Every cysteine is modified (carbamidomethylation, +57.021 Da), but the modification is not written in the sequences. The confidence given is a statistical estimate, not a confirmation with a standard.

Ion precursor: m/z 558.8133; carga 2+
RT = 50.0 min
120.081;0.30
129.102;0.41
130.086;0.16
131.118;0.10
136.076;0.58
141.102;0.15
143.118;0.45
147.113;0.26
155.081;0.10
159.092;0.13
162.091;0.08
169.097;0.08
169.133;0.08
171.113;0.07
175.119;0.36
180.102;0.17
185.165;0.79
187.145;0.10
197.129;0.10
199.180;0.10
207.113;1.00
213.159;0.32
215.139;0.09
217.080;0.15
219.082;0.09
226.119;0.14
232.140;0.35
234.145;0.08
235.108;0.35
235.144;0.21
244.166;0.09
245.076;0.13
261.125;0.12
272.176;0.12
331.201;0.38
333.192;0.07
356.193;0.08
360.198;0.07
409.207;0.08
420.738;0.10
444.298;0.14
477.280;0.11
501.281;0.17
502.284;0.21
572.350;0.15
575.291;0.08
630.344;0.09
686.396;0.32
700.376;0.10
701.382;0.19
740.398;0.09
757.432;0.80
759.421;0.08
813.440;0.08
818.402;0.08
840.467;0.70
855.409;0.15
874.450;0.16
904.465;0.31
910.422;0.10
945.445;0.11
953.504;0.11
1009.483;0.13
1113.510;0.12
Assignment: VLM[Oxidation]ANQLVGR
Chance of being right: 0.99
Elemental formula: C47H85N15O14S
Calculated monoisotopic mass: 1115.6121 Da
Share of listed intensity explained: 34%
Bond coverage: 7 of 9
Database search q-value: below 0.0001
Source protein: Enzyme (Rmet_4770, Q1LDZ4)
Location: 115-124
Protein's organism: Cupriavidus metallidurans
Observed mass: 1115.612 Da
Residues the ladder does not order: V1-L2, L7-V8
Peak labels: 175.119 (y1+); 185.165 (a2+); 213.159 (b2+); 232.140 (y2+); 356.193 (int. NQL); 360.198 (b3+); 444.298 (y4+); 572.350 (y5+); 686.396 (y6+); 740.398 (y7-NH3+); 757.432 (y7+); 840.467 (y8-CH4SO+); 904.465 (y8+)

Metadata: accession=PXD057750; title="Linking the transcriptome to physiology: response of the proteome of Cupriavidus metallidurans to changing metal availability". The sample originates from Cupriavidus metallidurans CH34. Experimental condition: medium: Tris-buffered mineral salt medium with sodium gluconate. The enzyme used for digestion was trypsin. Precursors were fragmented using HCD; instrument: Orbitrap Exploris 480.